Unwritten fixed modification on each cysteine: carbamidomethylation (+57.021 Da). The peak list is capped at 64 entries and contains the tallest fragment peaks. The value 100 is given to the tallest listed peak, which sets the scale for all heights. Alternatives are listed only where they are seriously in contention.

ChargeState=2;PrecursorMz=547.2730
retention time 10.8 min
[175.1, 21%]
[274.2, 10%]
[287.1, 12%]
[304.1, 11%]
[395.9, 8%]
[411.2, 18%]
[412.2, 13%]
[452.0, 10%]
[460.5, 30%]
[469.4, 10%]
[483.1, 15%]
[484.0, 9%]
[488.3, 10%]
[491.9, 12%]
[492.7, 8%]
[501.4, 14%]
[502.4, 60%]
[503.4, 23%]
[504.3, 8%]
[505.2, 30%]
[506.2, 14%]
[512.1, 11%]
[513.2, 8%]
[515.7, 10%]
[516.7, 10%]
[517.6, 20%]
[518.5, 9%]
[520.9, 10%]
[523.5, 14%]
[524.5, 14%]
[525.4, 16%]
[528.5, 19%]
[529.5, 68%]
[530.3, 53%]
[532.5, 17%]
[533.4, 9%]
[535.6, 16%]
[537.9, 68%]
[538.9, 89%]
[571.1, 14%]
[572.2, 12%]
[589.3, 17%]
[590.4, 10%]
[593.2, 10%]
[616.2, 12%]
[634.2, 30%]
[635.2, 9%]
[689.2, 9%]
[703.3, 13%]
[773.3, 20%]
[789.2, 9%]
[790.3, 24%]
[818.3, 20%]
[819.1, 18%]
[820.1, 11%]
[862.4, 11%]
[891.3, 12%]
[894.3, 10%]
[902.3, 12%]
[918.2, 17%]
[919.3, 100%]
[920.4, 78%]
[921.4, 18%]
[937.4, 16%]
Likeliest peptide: GVFRENSER
Confidence: confident
Modified residues: none
Elemental formula: C45H72N16O16
Share of listed intensity explained: 31%
Cleavages seen: 5 of 8
From protein: Integrin alpha-2 (Itga2, Q62469)
Organism: Mus musculus
Order not shown by the fragments: G1-V2, F3-R4, S7-E8
Fragment ions:
175.1,y1
505.2,y4
634.2,y5
937.4,y7
469.4,y7^2+
589.3,b5
703.3,b6
919.3,b8
616.2,y5-H2O
902.3,b8-NH3
287.1,y2-NH3 or b3-NH3
304.1,y2 or b3
773.3,b7-NH3 or y6-NH3
790.3,y6 or b7
537.9,precursor-H2O^2+
635.2,y5 M+1

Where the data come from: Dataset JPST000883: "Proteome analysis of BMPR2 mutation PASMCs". Organism: Mus musculus. The sample: material: pulmonary artery smooth muscle cells; genotype: BMPR2 mutant, PERK conditional knockout; treatment: hypoxia. The digest was prepared with trypsin. For these measurements the instrument was Orbitrap Fusion ETD. Fragment tolerance: 0.5 m/z.